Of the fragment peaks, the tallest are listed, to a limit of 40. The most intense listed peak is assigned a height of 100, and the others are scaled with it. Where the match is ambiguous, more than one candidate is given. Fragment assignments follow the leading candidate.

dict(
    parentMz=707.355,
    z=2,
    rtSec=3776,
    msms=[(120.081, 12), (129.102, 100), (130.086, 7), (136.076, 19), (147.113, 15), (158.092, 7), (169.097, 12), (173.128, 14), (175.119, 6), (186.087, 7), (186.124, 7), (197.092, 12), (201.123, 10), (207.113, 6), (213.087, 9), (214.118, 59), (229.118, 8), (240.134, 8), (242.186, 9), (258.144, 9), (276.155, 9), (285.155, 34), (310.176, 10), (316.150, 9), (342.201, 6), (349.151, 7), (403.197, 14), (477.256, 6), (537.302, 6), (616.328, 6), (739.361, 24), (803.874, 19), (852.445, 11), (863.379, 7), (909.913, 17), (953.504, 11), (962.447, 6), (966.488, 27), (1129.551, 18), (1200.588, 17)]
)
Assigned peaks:
- y1-H2O, 129.102
- b2, 214.118
- b3, 285.155
- y8, 966.488
- y6, 739.361
- imm(Y), 136.076
- y9, 1129.551
- y10, 1200.588
- y1, 147.113
- int. LS-CO, 173.128
- b2-NH3, 197.092
- y7, 852.445
- y2, 310.176
- int. LS, 201.123
- int. LSD, 316.150
- int. NA, 186.087
- int. NAY, 349.151
- y1-NH3, 130.086
- a2, 186.124
- int. NA-CO, 158.092
- y4, 537.302
Sequence: VNAYNLSDNLYK, confident
Calculated monoisotopic mass: 1412.6936 Da
Protein match: Nebulin (NEB, P20929)
Location: 551-562
Species: Homo sapiens

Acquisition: Organism(s): Homo sapiens. The peptides result from digestion with trypsin. Fragmentation was done with HCD.